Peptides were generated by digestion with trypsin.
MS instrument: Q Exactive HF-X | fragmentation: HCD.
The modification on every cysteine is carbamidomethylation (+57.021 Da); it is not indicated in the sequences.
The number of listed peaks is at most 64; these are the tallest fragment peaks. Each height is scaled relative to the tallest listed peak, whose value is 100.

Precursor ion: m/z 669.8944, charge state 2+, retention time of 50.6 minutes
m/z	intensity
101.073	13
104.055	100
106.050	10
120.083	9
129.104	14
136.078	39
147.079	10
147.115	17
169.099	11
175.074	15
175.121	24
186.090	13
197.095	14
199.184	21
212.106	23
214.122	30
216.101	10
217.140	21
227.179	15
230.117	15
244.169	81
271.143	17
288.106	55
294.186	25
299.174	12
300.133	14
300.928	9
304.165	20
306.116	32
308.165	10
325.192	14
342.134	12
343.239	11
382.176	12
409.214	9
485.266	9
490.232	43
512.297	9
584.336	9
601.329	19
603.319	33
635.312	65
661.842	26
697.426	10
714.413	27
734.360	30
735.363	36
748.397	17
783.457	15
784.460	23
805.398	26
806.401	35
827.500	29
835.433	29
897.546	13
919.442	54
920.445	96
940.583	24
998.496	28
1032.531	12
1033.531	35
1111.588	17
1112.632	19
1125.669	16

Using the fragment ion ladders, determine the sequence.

The precursor is at m/z 669.8944, its charge is 2+, and its neutral mass is 1337.774 Da.

In the y series, reading runs from the C-terminus and begins at water plus a proton (19.018):
y1 147.115: +128.097 = K
y2 244.169: +97.054 = P
y3 343.239: +99.070 = V
y5 601.329: +258.090 = a mass that would fit E + E
y6 714.413: +113.084 = L/I
y7 827.500: +113.087 = L/I
y8 940.583: +113.083 = L/I
y10 1125.669: +185.086 = a gap that fits A + N, or G + Q (order open)
From the final y ion to the full peptide (MH+): 213.11 = a gap that fits G + R, or N + V (order open)

b ions: N-terminus first, starting mass one proton (1.007):
b2 214.122: +213.115 = a gap that fits G + R, or N + V (order open)
b3 271.143: +57.021 = G

Given the precursor mass, the b ion at 271.143 and the y ion at 940.583 break bonds that are 128.06 apart: Q

That gives [213.115]GQLLL[258.090]VPK; these steps do not settle the rest. Any L could be I.

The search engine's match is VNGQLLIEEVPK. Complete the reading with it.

Gap 213.115 -> VN (213.111)
Gap 258.090 -> EE (258.085)
Total: 1337.755 Da calculated, 1337.774 Da from the precursor.

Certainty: firm
Peak identities: y1+ at 147.12, y2+ at 244.17, y3+ at 343.24, y5+ at 601.33, y6+ at 714.41, y7+ at 827.50, y8+ at 940.58, y10+ at 1125.67, b2+ at 214.12, b3+ at 271.14, y1-H2O+ at 129.10, b2-NH3+ at 197.10, b4-NH3+ at 382.18, Imm-Q at 101.07